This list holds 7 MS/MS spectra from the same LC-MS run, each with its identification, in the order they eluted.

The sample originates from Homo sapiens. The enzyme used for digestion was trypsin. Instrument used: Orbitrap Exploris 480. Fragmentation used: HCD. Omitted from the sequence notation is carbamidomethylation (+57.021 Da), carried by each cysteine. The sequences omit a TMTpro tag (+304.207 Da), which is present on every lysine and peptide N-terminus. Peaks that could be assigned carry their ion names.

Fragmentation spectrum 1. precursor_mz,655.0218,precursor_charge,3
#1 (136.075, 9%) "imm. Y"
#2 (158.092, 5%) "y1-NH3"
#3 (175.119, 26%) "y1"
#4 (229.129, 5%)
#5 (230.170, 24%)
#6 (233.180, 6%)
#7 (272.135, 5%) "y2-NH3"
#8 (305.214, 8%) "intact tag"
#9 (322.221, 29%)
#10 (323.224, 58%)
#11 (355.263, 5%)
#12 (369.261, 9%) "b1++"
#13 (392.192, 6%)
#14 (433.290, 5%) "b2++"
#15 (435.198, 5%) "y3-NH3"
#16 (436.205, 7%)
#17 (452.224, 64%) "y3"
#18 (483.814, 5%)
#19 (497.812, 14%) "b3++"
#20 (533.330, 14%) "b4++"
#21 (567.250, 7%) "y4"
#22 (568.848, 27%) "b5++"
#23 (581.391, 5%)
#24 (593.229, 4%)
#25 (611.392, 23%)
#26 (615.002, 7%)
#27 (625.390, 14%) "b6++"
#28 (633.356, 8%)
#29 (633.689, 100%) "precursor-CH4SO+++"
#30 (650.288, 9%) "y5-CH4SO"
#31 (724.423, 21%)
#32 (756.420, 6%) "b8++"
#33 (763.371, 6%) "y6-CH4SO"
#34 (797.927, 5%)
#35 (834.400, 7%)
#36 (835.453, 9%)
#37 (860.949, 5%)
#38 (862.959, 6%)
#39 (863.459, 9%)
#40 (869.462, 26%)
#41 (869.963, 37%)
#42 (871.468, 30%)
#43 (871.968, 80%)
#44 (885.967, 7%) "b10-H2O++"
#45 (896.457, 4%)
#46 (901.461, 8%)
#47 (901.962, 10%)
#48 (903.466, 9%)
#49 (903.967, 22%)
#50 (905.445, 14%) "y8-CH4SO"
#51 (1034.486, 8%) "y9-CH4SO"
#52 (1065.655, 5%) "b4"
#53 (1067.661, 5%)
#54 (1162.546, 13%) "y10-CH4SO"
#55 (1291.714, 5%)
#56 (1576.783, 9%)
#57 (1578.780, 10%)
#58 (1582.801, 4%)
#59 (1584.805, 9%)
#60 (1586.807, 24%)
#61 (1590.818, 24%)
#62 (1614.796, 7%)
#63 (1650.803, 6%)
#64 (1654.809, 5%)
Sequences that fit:
1. KQEAAIM(ox)DYNR | 0.99
PTMs: oxidation on M7; Theoretical neutral mass: 1962.0490 Da; Matched intensity: 39%; Cleavages seen: 9 of 10; Protein match: Laminin subunit gamma-1 (LAMC1, P11047); Observed mass: 1962.044 Da

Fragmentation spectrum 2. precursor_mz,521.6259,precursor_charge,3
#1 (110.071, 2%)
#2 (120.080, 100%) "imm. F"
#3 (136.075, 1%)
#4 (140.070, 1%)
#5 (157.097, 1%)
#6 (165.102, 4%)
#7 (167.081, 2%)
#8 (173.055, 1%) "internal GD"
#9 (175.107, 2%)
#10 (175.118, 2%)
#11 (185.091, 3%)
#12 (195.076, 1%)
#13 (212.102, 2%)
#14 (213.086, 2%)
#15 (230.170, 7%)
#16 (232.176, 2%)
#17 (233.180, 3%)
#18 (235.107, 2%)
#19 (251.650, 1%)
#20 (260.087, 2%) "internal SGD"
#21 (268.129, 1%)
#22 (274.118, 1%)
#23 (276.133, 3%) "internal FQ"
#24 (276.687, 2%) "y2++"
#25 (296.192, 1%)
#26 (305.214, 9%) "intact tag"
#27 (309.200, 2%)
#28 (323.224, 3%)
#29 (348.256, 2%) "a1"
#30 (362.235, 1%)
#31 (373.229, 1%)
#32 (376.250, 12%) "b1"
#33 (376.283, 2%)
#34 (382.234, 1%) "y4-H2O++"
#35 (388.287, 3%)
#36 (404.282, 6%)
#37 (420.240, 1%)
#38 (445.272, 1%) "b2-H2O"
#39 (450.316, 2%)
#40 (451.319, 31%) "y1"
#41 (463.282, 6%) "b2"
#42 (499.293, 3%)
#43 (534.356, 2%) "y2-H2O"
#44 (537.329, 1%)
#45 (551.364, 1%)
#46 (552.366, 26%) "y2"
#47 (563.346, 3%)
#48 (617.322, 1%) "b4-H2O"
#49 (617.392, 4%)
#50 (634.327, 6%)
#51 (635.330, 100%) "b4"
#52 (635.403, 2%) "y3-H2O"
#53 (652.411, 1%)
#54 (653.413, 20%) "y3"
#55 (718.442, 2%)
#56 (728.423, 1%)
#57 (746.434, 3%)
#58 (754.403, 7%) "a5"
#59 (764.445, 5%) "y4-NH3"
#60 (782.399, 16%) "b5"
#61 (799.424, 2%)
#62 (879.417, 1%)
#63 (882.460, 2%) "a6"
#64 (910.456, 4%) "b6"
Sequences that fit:
1. ASGDFQTTK | 0.99
PTMs: only the fixed ones; Theoretical neutral mass: 1561.8597 Da; Matched intensity: 80%; Cleavages seen: 7 of 8; Protein match: Integrin alpha-V (ITGAV, P06756); Observed mass: 1561.856 Da

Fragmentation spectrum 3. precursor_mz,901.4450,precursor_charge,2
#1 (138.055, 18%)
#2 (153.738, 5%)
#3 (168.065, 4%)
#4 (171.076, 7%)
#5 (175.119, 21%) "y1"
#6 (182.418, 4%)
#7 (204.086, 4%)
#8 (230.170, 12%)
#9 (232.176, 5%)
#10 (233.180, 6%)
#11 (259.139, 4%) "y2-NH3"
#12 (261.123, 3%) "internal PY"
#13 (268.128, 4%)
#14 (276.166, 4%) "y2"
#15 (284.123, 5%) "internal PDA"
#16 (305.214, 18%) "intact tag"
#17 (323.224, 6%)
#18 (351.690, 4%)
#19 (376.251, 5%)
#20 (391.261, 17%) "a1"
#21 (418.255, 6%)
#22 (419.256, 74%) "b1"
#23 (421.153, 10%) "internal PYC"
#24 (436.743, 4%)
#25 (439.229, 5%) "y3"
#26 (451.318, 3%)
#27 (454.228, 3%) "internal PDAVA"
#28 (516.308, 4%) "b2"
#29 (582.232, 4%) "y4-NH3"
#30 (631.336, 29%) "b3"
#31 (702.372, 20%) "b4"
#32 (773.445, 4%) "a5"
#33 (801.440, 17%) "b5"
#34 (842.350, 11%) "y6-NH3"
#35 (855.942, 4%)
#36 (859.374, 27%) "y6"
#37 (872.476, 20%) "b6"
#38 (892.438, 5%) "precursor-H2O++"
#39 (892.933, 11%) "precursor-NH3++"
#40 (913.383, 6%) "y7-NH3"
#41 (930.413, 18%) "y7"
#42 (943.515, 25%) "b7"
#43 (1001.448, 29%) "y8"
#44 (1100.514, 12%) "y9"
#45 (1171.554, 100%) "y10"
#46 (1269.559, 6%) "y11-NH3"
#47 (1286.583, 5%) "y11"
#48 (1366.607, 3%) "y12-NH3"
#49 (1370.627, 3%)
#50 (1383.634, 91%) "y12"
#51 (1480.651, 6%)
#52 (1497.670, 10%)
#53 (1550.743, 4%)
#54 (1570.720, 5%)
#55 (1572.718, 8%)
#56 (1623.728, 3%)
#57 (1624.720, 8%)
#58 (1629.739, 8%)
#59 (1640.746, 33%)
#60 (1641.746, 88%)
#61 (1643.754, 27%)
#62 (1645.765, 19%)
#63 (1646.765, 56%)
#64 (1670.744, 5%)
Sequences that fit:
1. NPDAVAAPYCYTR | 0.99
PTMs: only the fixed ones; Theoretical neutral mass: 1800.8790 Da; Matched intensity: 61%; Cleavages seen: 10 of 12; Protein match: Apolipoprotein(a) (LPA, P08519); Observed mass: 1800.875 Da

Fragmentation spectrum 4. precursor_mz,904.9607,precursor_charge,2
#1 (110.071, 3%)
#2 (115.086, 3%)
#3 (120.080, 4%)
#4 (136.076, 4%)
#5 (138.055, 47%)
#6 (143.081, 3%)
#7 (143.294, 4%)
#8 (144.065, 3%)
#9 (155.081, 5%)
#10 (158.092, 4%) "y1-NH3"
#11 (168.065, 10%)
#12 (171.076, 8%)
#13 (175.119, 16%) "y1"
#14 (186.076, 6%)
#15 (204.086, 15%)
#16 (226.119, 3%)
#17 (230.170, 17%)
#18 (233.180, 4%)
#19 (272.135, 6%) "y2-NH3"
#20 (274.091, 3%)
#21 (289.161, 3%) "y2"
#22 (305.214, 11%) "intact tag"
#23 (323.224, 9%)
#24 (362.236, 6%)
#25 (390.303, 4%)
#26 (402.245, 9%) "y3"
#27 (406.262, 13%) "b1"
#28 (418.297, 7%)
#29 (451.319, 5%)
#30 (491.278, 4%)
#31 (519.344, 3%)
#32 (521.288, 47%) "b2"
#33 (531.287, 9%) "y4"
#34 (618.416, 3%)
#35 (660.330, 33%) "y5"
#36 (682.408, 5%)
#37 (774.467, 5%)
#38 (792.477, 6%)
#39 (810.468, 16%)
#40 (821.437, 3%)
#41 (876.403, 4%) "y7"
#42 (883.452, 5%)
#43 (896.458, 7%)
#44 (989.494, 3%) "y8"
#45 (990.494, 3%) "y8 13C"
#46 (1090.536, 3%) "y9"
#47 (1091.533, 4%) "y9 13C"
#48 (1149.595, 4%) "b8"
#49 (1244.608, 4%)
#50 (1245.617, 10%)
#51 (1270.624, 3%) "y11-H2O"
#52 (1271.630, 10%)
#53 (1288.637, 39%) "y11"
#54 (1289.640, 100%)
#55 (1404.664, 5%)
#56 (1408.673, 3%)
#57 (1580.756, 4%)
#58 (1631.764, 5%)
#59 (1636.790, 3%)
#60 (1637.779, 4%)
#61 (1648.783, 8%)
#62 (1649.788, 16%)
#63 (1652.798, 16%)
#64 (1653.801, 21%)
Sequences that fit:
1. TDPTTLTDEEINR | 0.99
PTMs: only the fixed ones; Theoretical neutral mass: 1807.9124 Da; Matched intensity: 33%; Cleavages seen: 10 of 12; Protein match: C-1-tetrahydrofolate synthase, cytoplasmic (MTHFD1, P11586); Observed mass: 1807.907 Da

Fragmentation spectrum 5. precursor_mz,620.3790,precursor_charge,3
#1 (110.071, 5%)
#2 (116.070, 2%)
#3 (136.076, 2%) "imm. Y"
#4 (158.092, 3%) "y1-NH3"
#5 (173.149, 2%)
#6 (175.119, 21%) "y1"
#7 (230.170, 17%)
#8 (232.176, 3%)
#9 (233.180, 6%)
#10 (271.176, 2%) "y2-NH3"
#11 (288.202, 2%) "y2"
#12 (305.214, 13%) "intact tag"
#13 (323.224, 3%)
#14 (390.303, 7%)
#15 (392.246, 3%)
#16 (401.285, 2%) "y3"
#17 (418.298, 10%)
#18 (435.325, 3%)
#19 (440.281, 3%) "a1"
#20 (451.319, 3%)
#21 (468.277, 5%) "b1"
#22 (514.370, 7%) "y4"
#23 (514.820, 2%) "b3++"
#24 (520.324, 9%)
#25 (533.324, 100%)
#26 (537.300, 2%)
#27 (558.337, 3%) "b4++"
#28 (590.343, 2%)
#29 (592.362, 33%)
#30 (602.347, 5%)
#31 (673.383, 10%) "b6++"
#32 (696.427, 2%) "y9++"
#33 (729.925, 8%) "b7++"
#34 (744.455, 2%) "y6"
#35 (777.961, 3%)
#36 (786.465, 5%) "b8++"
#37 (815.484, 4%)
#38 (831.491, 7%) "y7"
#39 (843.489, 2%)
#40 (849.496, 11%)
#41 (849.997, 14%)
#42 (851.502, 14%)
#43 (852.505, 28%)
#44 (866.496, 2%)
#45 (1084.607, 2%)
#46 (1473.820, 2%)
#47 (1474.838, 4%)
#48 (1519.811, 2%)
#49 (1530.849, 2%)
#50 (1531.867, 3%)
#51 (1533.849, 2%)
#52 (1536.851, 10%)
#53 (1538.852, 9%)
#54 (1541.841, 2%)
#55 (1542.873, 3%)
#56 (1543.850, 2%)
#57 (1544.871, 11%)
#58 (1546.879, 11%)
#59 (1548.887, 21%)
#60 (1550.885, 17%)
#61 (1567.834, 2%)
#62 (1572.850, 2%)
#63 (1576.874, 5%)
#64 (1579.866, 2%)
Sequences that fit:
1. YQKSTELLIR | 0.99
PTMs: only the fixed ones; Theoretical neutral mass: 1858.1173 Da; Matched intensity: 20%; Cleavages seen: 7 of 9; Observed mass: 1858.115 Da

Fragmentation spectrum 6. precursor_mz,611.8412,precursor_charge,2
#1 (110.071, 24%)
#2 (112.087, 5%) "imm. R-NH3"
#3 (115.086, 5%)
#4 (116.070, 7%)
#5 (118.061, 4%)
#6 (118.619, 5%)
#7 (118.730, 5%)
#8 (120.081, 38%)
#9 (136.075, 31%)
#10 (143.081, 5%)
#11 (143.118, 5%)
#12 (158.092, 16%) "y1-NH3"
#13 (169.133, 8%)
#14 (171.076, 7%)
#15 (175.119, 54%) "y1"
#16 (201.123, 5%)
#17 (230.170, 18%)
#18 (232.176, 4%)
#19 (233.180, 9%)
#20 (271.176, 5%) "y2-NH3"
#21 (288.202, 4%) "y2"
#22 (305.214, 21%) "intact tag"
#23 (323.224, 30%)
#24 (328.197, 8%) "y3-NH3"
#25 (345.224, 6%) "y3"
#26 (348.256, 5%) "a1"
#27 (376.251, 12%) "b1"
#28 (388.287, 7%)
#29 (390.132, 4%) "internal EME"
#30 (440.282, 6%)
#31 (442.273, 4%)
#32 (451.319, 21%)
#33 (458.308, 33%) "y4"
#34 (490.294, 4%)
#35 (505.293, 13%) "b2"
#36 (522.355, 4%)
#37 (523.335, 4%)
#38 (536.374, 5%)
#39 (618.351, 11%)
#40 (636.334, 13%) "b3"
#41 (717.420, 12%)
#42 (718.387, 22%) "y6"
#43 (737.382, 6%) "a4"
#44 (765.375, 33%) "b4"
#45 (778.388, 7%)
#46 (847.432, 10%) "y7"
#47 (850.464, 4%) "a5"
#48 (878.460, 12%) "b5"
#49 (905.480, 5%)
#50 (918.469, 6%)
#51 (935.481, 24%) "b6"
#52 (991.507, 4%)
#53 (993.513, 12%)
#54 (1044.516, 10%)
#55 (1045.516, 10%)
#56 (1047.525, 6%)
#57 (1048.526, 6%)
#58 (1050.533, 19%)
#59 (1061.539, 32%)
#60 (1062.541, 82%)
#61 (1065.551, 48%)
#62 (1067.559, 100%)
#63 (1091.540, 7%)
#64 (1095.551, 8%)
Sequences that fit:
1. AEMELGLR | 0.99
PTMs: only the fixed ones; Theoretical neutral mass: 1221.6712 Da; Matched intensity: 32%; Cleavages seen: 7 of 7; Protein match: Hexokinase-1 (HK1, P19367); Observed mass: 1221.668 Da

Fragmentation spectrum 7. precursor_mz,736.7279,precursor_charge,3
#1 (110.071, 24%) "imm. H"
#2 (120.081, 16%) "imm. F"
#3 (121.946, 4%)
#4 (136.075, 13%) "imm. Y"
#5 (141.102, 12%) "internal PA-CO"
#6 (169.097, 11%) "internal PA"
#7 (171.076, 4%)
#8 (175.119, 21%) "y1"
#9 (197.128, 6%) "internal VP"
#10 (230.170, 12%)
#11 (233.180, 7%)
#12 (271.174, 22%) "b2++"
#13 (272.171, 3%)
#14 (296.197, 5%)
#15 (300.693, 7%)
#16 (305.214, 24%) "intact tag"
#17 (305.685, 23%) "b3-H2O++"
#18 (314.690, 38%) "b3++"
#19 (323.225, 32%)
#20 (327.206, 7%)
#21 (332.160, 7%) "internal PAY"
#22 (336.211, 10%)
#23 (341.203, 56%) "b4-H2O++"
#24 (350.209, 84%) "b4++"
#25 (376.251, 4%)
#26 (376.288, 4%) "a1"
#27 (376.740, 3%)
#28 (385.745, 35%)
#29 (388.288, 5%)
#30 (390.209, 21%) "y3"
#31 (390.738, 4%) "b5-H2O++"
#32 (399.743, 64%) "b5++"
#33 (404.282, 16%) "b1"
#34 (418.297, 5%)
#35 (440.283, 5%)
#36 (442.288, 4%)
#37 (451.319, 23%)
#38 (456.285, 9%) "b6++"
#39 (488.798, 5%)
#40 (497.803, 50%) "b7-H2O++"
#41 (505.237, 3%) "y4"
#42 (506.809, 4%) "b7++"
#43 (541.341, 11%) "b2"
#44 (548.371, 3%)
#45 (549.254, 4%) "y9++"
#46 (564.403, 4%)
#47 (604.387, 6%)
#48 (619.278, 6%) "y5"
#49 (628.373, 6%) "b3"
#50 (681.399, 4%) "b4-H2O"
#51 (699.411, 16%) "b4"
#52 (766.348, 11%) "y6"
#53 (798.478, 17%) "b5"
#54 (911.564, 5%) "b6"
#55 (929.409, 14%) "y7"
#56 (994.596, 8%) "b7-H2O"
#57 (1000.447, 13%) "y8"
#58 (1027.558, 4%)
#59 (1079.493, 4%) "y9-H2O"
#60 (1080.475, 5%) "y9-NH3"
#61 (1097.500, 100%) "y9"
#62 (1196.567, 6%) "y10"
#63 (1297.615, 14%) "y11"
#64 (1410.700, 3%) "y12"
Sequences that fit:
1. VHSAVITVPAYFNDSQR | 0.99
PTMs: only the fixed ones; Theoretical neutral mass: 2207.1660 Da; Matched intensity: 80%; Cleavages seen: 15 of 16; Protein match: Heat shock-related 70 kDa protein 2 (HSPA2, P54652); Observed mass: 2207.162 Da